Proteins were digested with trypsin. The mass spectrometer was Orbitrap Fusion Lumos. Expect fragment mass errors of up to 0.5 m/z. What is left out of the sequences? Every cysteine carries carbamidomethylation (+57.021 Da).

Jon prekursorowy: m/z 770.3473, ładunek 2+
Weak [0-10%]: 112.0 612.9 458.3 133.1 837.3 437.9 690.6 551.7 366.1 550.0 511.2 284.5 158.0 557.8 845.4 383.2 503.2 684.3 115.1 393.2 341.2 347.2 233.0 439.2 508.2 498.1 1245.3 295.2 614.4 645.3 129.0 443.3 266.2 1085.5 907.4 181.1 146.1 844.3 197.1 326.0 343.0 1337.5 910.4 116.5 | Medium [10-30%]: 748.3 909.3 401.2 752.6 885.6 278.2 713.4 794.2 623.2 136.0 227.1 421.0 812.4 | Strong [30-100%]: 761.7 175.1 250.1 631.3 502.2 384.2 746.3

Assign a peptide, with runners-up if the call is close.
NYCSLRDETPER
Estimated confidence: almost certain

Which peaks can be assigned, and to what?
y1 at 175.1 | y3 at 401.2 | y4 at 502.2 | y5 at 631.3 | y6 at 746.3 | y9++ at 551.7 | y11++ at 713.4 | b2 at 278.2 | b6 at 794.2 | b7 at 909.3 | y1-NH3 at 158.0 | y3-H2O at 383.2 | y3-NH3 at 384.2 | y9-NH3 at 1085.5 | b3-NH3 at 421.0 | a2 at 250.1 | y10-H2O++ or y10-NH3++ at 623.2 | precursor-H2O++ at 761.7 | immonium Y at 136.0 | y4 isotope at 503.2 | b7 isotope at 910.4

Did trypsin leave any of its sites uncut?
n = 1; after R6.

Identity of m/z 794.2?
The identity of the m/z 794.2 peak is b6: the first 6 residues (NYCSLR), charge 1+.